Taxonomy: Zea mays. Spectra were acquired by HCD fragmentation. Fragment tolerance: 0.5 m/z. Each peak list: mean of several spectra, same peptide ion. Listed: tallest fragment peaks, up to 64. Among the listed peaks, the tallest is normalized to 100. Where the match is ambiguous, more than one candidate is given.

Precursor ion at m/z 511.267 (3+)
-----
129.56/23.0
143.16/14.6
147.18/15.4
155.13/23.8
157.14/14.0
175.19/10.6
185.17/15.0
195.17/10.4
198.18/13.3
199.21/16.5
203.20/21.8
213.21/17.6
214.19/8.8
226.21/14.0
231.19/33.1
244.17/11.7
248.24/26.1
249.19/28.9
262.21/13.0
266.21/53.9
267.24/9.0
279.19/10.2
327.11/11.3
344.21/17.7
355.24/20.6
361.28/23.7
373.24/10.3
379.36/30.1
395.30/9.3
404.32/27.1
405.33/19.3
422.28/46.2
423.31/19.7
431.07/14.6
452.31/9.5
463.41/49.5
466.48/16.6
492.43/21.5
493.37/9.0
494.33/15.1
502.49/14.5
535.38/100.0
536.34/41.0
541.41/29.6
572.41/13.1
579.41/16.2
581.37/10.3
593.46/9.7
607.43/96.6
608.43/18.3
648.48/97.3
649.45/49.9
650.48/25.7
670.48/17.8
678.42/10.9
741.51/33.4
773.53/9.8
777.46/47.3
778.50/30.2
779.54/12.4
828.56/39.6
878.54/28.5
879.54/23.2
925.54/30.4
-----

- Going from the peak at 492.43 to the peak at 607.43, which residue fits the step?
  The step is 115.00; aspartate (D) has residue mass 115.03 and matches it.

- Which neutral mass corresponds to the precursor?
  Neutral mass = 3 × (m/z − 1.00728) = 1530.779 Da.

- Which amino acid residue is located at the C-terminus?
  Residue: lysine (K).

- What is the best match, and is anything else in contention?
  HQLLDPSAEHGVTK (firm, 99%)

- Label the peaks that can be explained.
  147.18 y1 | 248.24 y2 | 404.32 y4 | 541.41 y5 | 670.48 y6 | 741.51 y7 | 828.56 y8 | 925.54 y9 | 463.41 y9++ | 266.21 b2 | 379.36 b3 | 492.43 b4 | 607.43 b5 | 593.46 b11++ | 231.19 y2-NH3 | 249.19 b2-NH3 | 361.28 b3-H2O | 773.53 b7-H2O | 579.41 a5 | 493.37 b4 M+1 | 608.43 b5 M+1

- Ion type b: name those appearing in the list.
  b2, b3, b4, b5 and b11.

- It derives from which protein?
  Cysteine proteinase 1 (CCP1, Q10716), residues 82 to 95.

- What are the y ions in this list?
  y1, y2, y4, y5, y6, y7, y8 and y9.